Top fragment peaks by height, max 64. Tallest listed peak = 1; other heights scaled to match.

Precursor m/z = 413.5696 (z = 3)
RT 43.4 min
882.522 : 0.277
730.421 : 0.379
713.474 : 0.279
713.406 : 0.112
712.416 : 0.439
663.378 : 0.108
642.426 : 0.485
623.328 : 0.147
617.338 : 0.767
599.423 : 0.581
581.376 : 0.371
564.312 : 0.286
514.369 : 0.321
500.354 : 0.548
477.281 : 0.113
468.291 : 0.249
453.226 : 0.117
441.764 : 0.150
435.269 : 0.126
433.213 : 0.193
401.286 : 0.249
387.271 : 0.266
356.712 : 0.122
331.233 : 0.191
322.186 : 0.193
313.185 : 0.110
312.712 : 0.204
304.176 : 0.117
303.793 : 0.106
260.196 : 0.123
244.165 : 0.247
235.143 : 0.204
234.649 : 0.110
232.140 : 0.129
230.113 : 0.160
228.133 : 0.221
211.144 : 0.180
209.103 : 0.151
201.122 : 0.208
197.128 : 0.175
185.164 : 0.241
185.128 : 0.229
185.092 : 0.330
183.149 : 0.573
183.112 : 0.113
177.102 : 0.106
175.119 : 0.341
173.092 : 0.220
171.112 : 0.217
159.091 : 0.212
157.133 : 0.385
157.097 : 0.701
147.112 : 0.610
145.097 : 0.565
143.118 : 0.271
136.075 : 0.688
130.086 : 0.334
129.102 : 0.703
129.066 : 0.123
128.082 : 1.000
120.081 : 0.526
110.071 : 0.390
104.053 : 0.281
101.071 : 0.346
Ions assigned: 147.112 [y1]; 260.196 [y2]; 331.233 [y3]; 468.291 [y4]; 234.649 [y4^2]; 581.376 [y5]; 712.416 [y6]; 356.712 [y6^2]; 882.522 [y8]; 441.764 [y8^2]; 477.281 [y9^2]; 185.092 [b2]; 129.102 [y1-H2O]; 130.086 [y1-NH3]; 157.097 [a2]; 230.113 [internal TAG]; 322.186 [internal LHA]; 435.269 [internal LHAL]; 453.226 [internal MLHA]; 104.053 [immonium M]; 110.071 [immonium H]
Possible identities: {"SPTAGLMLHALK": "almost certain"}
Modified residues: none; Formula: C55H95N15O15S; Share of listed intensity explained: 32%; Bonds covered: 9 of 11; Source protein: Uncharacterized protein LOC116294664 isoform X1 (LOC116294664, A0A6P8HZX9); Protein positions: 557-568; Measured neutral mass: 1237.687 Da; Stretches of unproven order: S1-P2, G5-L6

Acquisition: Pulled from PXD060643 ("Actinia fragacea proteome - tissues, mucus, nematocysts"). Sample from Actinia fragacea. Sample conditions: material: nematocysts; extract: SDT buffer protein extract, trypsin digest. Enzyme: trypsin. What were the spectra measured on? Q Exactive HF.